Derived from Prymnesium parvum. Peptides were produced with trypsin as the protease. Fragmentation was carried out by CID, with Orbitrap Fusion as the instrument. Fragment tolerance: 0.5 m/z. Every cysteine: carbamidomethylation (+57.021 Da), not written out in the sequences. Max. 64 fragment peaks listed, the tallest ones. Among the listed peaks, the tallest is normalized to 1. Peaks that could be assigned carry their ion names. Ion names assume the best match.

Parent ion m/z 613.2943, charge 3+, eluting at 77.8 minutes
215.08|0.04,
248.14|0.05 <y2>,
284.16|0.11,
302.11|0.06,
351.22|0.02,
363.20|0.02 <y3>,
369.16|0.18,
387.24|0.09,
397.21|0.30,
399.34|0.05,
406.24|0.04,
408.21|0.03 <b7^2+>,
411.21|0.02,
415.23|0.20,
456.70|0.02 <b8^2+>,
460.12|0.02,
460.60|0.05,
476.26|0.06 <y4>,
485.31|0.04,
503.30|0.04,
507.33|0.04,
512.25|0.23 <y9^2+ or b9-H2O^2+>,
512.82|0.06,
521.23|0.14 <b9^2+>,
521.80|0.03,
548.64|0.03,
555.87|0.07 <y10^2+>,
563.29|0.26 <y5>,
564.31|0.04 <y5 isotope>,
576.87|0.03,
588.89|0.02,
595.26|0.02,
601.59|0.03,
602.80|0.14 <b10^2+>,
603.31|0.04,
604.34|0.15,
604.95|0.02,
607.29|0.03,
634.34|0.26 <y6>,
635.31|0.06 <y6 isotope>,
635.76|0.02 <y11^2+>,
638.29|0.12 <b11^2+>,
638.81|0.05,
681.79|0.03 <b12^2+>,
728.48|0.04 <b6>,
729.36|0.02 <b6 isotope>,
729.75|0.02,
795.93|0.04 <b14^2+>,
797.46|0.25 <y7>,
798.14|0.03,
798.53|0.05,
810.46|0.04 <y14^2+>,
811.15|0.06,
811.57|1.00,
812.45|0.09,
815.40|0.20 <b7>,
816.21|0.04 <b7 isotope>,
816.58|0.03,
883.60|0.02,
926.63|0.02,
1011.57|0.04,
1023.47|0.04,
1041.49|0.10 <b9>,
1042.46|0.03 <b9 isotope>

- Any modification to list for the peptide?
  None.

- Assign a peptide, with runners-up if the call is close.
  AFVHLCSPEYASLDTK (confidence 0.99)